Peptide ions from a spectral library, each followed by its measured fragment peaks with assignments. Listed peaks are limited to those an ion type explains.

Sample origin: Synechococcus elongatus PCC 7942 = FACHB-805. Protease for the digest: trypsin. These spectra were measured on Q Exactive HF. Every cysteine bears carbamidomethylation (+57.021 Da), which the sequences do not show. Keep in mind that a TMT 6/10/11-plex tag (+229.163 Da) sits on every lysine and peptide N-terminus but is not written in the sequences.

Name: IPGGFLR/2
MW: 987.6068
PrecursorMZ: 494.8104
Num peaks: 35
112.087 5 imm R-NH3
120.081 18 imm F
155.082 3 internal-PG
157.108 2 y1-H2O
158.092 10 y1-NH3
175.119 42 y1
205.097 1 internal-GF
212.103 9 internal-PGG
230.170 100 intact tag
233.165 2 internal-FL-CO
261.160 1 internal-FL
262.119 3 internal-GGF
271.176 8 y2-NH3
288.203 2 y2
315.259 40 a1
318.181 1 internal-GFL
323.687 1 y6++
343.254 41 b1
359.171 18 internal-PGGF
375.203 1 internal-GGFL
418.245 2 y3-NH3
472.255 8 internal-PGGFL
485.805 1 precursor-H2O++
492.293 2 y4
497.328 2 b3
526.355 1 a4
532.288 2 y5-NH3
549.314 5 y5
554.350 19 b4
629.340 14 y6-NH3
646.367 65 y6
673.423 11 a5
701.418 18 b5
786.508 1 a6
814.503 2 b6
Confidence in the match: near certain

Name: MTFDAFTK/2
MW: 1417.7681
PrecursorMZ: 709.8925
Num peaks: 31
120.081 5 imm F
221.129 2 internal-TF-CO
230.170 100 intact tag
249.123 2 internal-TF
333.216 16 a1
334.139 1 internal-FDA
361.211 24 b1
364.150 3 internal-TFD
376.276 27 y1
434.263 4 a2
435.184 2 internal-TFDA
444.248 2 b2-H2O
462.258 12 b2
477.324 18 y2
581.331 4 a3
609.327 5 b3
624.392 9 y3
677.418 1 y4-H2O
695.429 25 y4
700.885 2 precursor-H2O++
706.342 1 b4-H2O
724.354 41 b4
767.396 2 a5
795.391 14 b5
810.456 8 y5
914.465 5 a6
942.460 10 b6
957.525 5 y6
1025.499 1 b7-H2O
1043.507 3 b7
1058.573 8 y7
Confidence in the match: near certain

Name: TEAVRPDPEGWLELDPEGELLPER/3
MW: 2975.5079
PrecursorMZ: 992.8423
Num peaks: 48
112.087 4 imm R-NH3
158.093 4 y1-NH3
159.092 9 imm W
175.119 33 y1
183.150 5 internal-LP-CO
185.092 2 internal-PD-CO
199.108 8 internal-PE-CO
211.144 2 internal-LP
213.087 7 internal-PD
215.139 2 internal-LE-CO
227.103 16 internal-PE
230.171 28 intact tag
243.134 2 internal-LE
284.124 5 internal-PEG
300.156 2 internal-EAV
331.218 3 b1
384.188 8 y3-NH3
393.738 7 b5++
401.215 9 y3
413.167 4 internal-PEGE
460.261 4 b2
499.777 100 b7++
514.299 3 y4
526.251 2 internal-PEGEL
531.297 6 b3
539.295 2 b8-H2O++
612.825 3 b9++
627.383 7 y5
630.367 4 b4
639.336 3 internal-PEGELL
641.337 3 b10++
734.376 5 b11++
769.441 7 b5-NH3
790.918 4 b12++
813.447 10 y7
855.438 10 b13++
911.982 2 b14++
960.486 2 b15-H2O++
969.495 24 b15++
981.524 4 b7-NH3
998.548 11 b7
1021.531 5 y9-H2O
1039.543 65 y9
1154.570 3 y10
1175.572 3 b19++
1267.655 3 y11
1396.696 3 y12
1978.980 12 y17
Confidence in the match: near certain

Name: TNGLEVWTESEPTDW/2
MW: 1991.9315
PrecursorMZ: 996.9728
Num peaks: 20
159.092 36 imm W
205.097 28 y1
230.170 100 intact tag
302.114 7 y2-H2O
320.124 29 y2
331.218 10 b1
445.261 8 b2
502.283 16 b3
518.225 34 y4
587.372 13 a4
615.367 23 b4
716.415 12 a5
744.409 76 b5
815.483 10 a6
843.478 49 b6
1001.563 6 a7
1029.556 13 b7
1130.605 6 b8
1259.648 7 b9
1457.703 7 b11-H2O
Confidence in the match: near certain